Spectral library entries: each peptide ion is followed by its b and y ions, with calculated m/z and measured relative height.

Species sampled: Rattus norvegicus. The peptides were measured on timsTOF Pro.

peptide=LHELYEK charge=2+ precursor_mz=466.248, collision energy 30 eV
380.193	100	b3
439.219	85	y3
493.277	90	b4
552.303	59	y4
656.340	80	b5
681.345	82	y5
785.383	65	b6

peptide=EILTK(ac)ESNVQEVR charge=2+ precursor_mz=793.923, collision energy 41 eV
243.134	100	b2
274.187	88	y2
356.218	61	b3
403.230	73	y3
457.266	91	b4
531.289	40	y4
627.371	46	b5
630.357	45	y5
744.400	53	y6
756.414	39	b6
831.432	97	y7
843.446	9	b7
960.474	94	y8
1056.557	43	b9
1130.580	62	y9
1231.628	31	y10
1344.712	42	y11

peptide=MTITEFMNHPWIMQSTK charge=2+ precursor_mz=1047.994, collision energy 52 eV
248.160	100	y2
447.227	61	b4
463.251	56	y4
576.270	59	b5
594.292	66	y5
707.376	97	y6
968.422	75	b8
990.508	28	y8
1105.480	28	b9
1241.609	53	y10
1372.650	39	y11
1388.613	10	b11

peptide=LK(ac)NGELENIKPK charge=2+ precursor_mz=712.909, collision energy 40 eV
244.166	86	y2
284.197	97	b2
372.261	78	y3
398.240	100	b3
455.261	70	b4
485.345	66	y4
584.304	44	b5
599.388	61	y5
697.388	29	b6
728.430	80	y6
826.430	57	b7
841.514	56	y7
940.473	62	b8
970.557	66	y8
1027.578	93	y9
1053.557	11	b9
1141.621	80	y10
1311.727	38	y11

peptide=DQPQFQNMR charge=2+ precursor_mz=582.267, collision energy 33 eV
244.093	45	b2
341.146	58	b3
420.202	12	y3
469.204	13	b4
548.261	35	y4
616.273	30	b5
695.329	87	y5
744.331	28	b6
823.388	18	y6
920.441	100	y7

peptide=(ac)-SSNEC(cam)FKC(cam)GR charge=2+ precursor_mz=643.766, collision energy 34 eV
392.171	66	y3
460.167	100	b4
520.266	86	y4
667.334	43	y5
827.365	77	y6
956.408	82	y7

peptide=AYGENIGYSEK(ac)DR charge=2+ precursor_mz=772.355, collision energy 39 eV
235.108	8	b2
290.146	14	y2
292.129	10	b3
421.172	21	b4
460.251	24	y3
535.215	17	b5
589.294	13	y4
648.299	35	b6
676.326	44	y5
705.320	11	b7
839.389	28	y6
868.384	7	b8
896.411	100	y7
955.416	1	b9
1009.495	13	y8
1084.458	7	b10
1123.538	7	y9
1252.580	4	y10
1254.564	3	b11
1309.602	7	y11
1369.591	6	b12

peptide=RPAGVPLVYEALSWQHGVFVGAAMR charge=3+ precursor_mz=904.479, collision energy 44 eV
346.216	37	b7^2
376.200	32	y7^2
377.197	31	y3
448.234	52	y4
477.282	65	b9^2
481.288	25	b5
505.255	44	y5
522.774	85	y10^2
541.803	55	b10^2
577.322	59	b11^2
586.803	44	y11^2
604.324	48	y6
633.864	38	b12^2
677.380	86	b13^2
679.843	80	y12^2
691.425	48	b7
723.359	73	y13^2
751.392	83	y7
779.901	100	y14^2
790.493	88	b8
815.420	39	y15^2
850.460	25	y8
902.978	37	b16^2
907.482	75	y9
931.489	21	b17^2
953.557	29	b9
961.473	28	y17^2
981.023	34	b18^2
1044.541	12	y10
1054.557	28	b19^2
1082.599	13	b10
1104.092	35	b20^2
1116.075	32	y20^2
1132.602	36	b21^2
1153.636	50	b11
1168.121	41	b22^2
1172.599	40	y11
1203.640	12	b23^2
1266.720	16	b12
1278.165	34	y24^2
1353.753	38	b13
1358.679	5	y12
1445.711	23	y13
1539.832	5	b14